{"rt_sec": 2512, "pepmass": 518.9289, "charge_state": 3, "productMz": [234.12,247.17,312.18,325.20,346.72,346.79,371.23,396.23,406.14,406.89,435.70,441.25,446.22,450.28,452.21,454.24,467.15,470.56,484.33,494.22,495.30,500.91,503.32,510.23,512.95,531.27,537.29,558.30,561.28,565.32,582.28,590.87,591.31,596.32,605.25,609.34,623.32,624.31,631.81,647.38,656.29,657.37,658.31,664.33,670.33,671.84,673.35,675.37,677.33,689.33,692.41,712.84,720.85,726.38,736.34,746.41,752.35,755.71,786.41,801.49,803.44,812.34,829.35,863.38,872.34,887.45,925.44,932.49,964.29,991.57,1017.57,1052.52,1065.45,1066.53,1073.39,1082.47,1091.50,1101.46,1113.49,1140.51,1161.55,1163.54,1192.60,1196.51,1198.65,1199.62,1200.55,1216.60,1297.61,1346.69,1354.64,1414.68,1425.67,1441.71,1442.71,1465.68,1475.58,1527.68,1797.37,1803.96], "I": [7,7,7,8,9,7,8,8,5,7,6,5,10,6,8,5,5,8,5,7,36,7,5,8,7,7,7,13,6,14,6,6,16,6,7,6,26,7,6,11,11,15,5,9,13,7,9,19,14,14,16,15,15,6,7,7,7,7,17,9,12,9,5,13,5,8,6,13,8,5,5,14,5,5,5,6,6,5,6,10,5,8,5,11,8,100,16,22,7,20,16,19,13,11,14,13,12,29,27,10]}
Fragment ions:
  510.23 y4
  752.35 y6
  1441.71 y11
  675.37 b5
  803.44 b6
  932.49 b7
  1192.60 b9
  863.38 y7-NH3
  656.29 y10-NH3^2+
  712.84 y11-NH3^2+
  495.30 b4-NH3
  657.37 b5-H2O
  786.41 b6-NH3
  1442.71 y11 isotope
Peptide matches:
1. LLREYQELM[Oxidation]N[Deamidated]TK: 0.75
Measured neutral mass: 1553.765 Da

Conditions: The biological source of the sample is Homo sapiens. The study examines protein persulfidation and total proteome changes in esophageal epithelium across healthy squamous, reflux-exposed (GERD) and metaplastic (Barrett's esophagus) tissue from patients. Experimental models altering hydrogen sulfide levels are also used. Digestion enzyme: trypsin. Run on timsTOF Pro 2.